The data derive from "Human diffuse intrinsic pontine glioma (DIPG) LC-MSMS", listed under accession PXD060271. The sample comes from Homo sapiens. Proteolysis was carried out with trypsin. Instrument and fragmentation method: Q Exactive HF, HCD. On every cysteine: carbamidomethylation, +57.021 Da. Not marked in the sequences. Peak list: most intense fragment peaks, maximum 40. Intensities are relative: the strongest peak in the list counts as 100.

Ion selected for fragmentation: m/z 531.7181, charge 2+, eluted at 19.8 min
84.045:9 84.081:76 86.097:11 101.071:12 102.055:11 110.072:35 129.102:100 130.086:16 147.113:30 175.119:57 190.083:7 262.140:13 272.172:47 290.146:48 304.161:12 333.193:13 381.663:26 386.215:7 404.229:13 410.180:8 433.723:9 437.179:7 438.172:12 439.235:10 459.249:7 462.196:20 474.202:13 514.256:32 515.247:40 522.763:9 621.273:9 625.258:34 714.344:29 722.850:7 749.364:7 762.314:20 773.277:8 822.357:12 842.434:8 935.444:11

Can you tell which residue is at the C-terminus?
Arginine, i.e. R.

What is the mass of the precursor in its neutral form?
In daltons, 1061.422, from (m/z − 1.00728) × 2.

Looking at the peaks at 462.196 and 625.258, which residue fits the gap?
Gap: 163.062 | Match: tyrosine (Y) | Residue mass: 163.063

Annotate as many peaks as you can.
175.12 → y1
290.15 → y2
462.20 → y4
625.26 → y5
762.31 → y6
381.66 → y6²⁺
474.20 → y8²⁺
438.17 → b4
437.18 → y7-NH3²⁺
410.18 → a4
84.05 → immonium Q-NH3
101.07 → immonium Q
110.07 → immonium H

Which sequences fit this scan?
DGQHYGDDR
ID confidence: 0.99

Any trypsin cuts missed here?
There are none.